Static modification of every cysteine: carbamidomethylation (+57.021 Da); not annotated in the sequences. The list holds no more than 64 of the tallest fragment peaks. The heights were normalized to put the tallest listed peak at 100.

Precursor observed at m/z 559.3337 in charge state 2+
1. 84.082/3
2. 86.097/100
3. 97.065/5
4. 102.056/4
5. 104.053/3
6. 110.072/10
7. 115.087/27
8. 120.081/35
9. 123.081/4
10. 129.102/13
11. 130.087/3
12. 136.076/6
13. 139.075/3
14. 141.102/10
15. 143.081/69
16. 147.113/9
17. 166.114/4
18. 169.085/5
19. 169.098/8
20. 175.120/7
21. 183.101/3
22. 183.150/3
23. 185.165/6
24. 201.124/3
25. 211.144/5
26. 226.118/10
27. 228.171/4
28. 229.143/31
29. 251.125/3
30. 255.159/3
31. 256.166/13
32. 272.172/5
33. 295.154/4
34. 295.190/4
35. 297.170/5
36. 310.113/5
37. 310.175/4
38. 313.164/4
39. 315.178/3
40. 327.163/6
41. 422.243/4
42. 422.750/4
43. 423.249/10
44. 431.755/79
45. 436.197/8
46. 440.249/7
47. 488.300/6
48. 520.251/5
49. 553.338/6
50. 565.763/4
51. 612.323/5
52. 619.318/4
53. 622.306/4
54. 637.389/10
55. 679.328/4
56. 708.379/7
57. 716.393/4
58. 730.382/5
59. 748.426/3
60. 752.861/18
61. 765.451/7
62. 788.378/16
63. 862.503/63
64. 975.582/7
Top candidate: (+43.01)-VLPQTILYK
Reliability: 99%
Not ruled out: none close
Molecular formula: C53H88N12O14
Bond coverage: 6 of 8
From protein: E3 ubiquitin-protein ligase RNF216 (RNF216, Q9NWF9)
Protein positions: 576-584
Species: Homo sapiens
Measured neutral mass: 1116.653 Da
Stretches of unproven order: T5-L7
Assigned peaks: 84.08 -> imm(K-NH3), 86.10 -> imm(L/I), 115.09 -> a1, 129.10 -> y1-H2O, 130.09 -> y1-NH3, 136.08 -> imm(Y), 143.08 -> b1, 147.11 -> y1, 183.15 -> internal LP-CO, 211.14 -> internal LP, 226.12 -> internal PQ, 228.17 -> a2, 256.17 -> b2, 310.18 -> y2, 327.16 -> internal PQT, 422.75 -> y7-H2O++, 431.76 -> y7++, 440.25 -> internal LPQT, 488.30 -> y8++, 553.34 -> internal PQTIL, 637.39 -> y5, 716.39 -> internal PQTILY, 748.43 -> y6-NH3, 765.45 -> y6, 862.50 -> y7, 975.58 -> y8

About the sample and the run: Sample origin: Homo sapiens. Digest: trypsin. The spectra were recorded with HCD fragmentation.